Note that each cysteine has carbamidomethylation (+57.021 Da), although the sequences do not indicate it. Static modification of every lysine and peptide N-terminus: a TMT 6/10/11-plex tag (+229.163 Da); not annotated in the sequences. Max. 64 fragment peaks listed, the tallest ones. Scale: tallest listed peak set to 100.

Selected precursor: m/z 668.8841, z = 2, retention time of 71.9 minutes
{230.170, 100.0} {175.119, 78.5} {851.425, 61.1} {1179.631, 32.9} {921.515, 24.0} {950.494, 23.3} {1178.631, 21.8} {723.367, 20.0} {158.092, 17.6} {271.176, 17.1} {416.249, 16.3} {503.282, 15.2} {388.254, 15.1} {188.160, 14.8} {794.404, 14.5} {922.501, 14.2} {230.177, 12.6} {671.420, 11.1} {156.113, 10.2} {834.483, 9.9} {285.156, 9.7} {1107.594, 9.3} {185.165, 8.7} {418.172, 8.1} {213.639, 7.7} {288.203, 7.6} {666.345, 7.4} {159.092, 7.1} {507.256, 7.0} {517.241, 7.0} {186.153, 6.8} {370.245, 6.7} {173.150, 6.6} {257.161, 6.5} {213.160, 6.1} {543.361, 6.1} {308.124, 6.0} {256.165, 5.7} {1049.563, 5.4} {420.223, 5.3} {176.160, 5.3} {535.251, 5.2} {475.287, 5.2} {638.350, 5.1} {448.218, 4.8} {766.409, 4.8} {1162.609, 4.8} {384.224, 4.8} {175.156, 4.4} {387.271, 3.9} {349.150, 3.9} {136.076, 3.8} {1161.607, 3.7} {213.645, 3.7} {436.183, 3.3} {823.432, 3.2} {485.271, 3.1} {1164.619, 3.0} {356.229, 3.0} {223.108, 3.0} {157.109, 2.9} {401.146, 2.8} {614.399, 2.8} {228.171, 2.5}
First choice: WSYGAGVVLR (0.99)
Modifications: only the fixed ones
Precursor mass error: +2.6 ppm
Explained intensity: 72%
Cleavages seen: 9 of 9
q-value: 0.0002
Protein's organism: Mus musculus
Order not shown by the fragments: none
Peak identities: 136.076 [Imm-Y], 157.109 [y1-H2O], 158.092 [y1-NH3], 159.092 [Imm-W], 175.119 [y1], 185.165 [internal VL-CO], 213.160 [internal VL], 230.170 [whole tag], 256.165 [internal GVV], 271.176 [y2-NH3], 285.156 [internal GAGV], 288.203 [y2], 308.124 [internal SYG], 349.150 [internal YGAG], 370.245 [y3-NH3], 387.271 [y3], 388.254 [a1], 416.249 [b1], 475.287 [a2], 485.271 [b2-H2O], 503.282 [b2], 543.361 [y5], 614.399 [y6], 638.350 [a3], 666.345 [b3], 671.420 [y7], 723.367 [b4], 766.409 [a5], 794.404 [b5], 823.432 [a6], 834.483 [y8], 851.425 [b6], 921.515 [y9], 922.501 [a7], 950.494 [b7], 1049.563 [b8]

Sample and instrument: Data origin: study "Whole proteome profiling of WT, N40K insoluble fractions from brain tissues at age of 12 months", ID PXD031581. The origin of the sample is Mus musculus. Sample details: run type: fraction series; material: hippocampus; time: 12 months of age; extract: RIPA-insoluble fraction (8 M urea, 2% SDS); tmt mix: wild type and N40K transgenic; fraction: 25. Protease: trypsin. Peptides were fragmented with HCD and the spectra were recorded on Q Exactive HF.